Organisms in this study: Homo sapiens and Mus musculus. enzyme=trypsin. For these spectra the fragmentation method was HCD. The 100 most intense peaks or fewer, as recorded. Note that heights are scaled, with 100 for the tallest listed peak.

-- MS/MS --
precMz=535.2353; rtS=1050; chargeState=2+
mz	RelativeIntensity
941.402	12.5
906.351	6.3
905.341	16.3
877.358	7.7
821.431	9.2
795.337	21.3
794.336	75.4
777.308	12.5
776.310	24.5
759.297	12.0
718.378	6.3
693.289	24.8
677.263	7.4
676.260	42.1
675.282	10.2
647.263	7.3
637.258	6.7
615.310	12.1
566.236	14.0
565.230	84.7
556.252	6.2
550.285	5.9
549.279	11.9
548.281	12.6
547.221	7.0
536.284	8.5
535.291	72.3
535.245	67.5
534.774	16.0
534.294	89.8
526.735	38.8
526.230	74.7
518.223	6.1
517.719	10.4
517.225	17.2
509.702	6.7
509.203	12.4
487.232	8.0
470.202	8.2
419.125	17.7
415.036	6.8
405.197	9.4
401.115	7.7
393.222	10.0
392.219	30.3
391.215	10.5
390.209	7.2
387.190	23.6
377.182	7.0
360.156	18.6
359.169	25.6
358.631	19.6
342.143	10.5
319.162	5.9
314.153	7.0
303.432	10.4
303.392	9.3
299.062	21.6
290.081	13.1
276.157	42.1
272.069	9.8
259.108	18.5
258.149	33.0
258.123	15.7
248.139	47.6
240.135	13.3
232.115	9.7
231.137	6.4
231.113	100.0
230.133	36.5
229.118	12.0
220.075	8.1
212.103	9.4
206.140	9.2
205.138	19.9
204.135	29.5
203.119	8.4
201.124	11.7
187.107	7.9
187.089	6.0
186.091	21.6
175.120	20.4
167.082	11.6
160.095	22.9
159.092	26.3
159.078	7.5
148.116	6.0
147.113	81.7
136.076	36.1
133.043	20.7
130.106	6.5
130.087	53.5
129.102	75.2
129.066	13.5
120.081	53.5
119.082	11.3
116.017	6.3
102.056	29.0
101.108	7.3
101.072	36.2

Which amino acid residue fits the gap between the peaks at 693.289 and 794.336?
For a gap of 101.047, the match is threonine (T), with residue mass 101.048.

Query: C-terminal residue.
Lysine, i.e. K.

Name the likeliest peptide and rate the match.
QFTQC[+57.0215]EEK
Confidence: 99%

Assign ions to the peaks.
101.07 [a1]; 101.11 [K immonium]; 102.06 [E immonium]; 120.08 [F immonium]; 129.10 [y1-H2O]; 130.09 [y1-NH3]; 130.11 [y1-H2O 13C]; 133.04 [C(cam) immonium]; 147.11 [y1]; 148.12 [y1 13C]; 248.14 [a2]; 258.12 [b2-H2O]; 258.15 [y2-H2O]; 259.11 [b2-NH3]; 272.07 [internal C[+57.0215]E-H2O]; 276.16 [y2]; 290.08 [internal C[+57.0215]E]; 359.17 [b3-H2O]; 360.16 [b3-NH3]; 377.18 [b3]; 387.19 [y3-H2O]; 401.12 [internal C[+57.0215]EE-H2O]; 405.20 [y3]; 419.13 [internal C[+57.0215]EE]; 487.23 [b4-H2O]; 526.23 [p-H2O 2+]; 526.74 [p-H2O 2+ 13C]; 547.22 [y4-H2O]; 565.23 [y4]; 566.24 [y4 13C]; 647.26 [b5-H2O]; 675.28 [y5-H2O]; 676.26 [y5-NH3]; 677.26 [y5-NH3 13C]; 693.29 [y5]; 776.31 [b6-H2O]; 777.31 [b6-H2O 13C]; 794.34 [y6]; 795.34 [y6 13C]; 905.34 [b7-H2O]; 906.35 [b7-H2O 13C]; 941.40 [y7]

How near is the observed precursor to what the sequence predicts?
Using the theoretical m/z of 535.2346, one obtains an error of +1.3 ppm.

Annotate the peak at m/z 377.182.
The ion observed at m/z 377.182 is b3. It represents the first 3 residues (QFT), charge 1+.

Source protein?
Calcium-activated chloride channel regulator 4A (Clca4a, Q6Q473, Mus musculus), residues 121 to 128; number of other genes with the same peptide: 2.